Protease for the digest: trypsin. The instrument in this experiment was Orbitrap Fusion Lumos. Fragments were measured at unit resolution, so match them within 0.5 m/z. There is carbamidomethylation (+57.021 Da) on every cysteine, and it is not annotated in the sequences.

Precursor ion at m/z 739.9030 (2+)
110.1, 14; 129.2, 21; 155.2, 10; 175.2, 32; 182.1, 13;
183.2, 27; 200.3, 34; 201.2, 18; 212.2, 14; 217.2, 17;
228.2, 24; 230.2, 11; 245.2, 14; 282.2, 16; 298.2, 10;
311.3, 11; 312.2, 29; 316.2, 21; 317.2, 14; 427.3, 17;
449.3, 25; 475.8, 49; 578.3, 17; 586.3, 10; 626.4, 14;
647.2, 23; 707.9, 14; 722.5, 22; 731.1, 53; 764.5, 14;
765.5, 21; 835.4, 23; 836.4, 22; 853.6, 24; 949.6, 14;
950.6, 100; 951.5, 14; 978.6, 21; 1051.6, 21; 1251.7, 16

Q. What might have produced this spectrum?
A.
1. LSVQTPPGLHHHR, high

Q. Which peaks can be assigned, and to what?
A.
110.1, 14 [Imm-H]; 129.2, 21 [n/a]; 155.2, 10 [n/a]; 175.2, 32 [y1]; 182.1, 13 [n/a];
183.2, 27 [b2-H2O]; 200.3, 34 [n/a]; 201.2, 18 [b2]; 212.2, 14 [n/a]; 217.2, 17 [n/a];
228.2, 24 [n/a]; 230.2, 11 [n/a]; 245.2, 14 [n/a]; 282.2, 16 [b3-H2O]; 298.2, 10 [n/a];
311.3, 11 [n/a]; 312.2, 29 [y2]; 316.2, 21 [n/a]; 317.2, 14 [n/a]; 427.3, 17 [y7 2+];
449.3, 25 [y3]; 475.8, 49 [y8 2+]; 578.3, 17 [n/a]; 586.3, 10 [y4]; 626.4, 14 [b6];
647.2, 23 [n/a]; 707.9, 14 [n/a]; 722.5, 22 [n/a]; 731.1, 53 [parent-H2O 2+]; 764.5, 14 [n/a];
765.5, 21 [n/a]; 835.4, 23 [n/a]; 836.4, 22 [n/a]; 853.6, 24 [y7]; 949.6, 14 [n/a];
950.6, 100 [y8]; 951.5, 14 [y8 13C]; 978.6, 21 [n/a]; 1051.6, 21 [y9]; 1251.7, 16 [n/a]